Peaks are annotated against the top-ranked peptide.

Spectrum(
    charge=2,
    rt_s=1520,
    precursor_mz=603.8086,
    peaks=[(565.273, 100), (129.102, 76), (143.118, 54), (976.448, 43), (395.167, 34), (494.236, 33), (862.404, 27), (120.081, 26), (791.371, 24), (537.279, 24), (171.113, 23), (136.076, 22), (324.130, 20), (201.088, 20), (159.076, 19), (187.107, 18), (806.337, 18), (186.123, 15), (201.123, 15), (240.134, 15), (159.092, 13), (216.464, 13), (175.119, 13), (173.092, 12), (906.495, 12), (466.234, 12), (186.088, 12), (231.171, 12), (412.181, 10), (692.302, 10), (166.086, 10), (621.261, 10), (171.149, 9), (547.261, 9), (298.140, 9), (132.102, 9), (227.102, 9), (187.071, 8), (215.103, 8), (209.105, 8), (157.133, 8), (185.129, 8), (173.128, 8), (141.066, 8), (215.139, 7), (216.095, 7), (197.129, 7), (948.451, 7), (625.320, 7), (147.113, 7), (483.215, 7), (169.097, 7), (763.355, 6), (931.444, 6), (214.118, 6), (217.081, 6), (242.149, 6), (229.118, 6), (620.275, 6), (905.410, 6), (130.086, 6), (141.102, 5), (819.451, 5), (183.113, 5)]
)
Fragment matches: 132.102 y1 +L | 231.171 y2 +V | 171.113 b2 +AV | 242.149 b3 +A | 494.236 b5 +DH | 565.273 b6 +A | 791.371 b8 +PE | 862.404 b9 +A | 976.448 b10 +N | 625.320 y6-NH3 | 948.451 y9-NH3 | 547.261 b6-H2O | 143.118 a2 | 537.279 a6 | 298.140 APE internal | 324.130 ADH internal | 395.167 ADHA internal | 412.181 PEAN internal
Proposed sequence: AVADHAPEANVL (very strong)
PTMs: none
Matched intensity: 46%
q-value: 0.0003
Precursor neutral mass: 1205.603 Da
Order not shown by the fragments: A1-V2, D4-H5, P7-E8

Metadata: Recorded for this sample: organism: Alternaria alternata; material: resting conidia. Digest: trypsin. The data come from Q Exactive.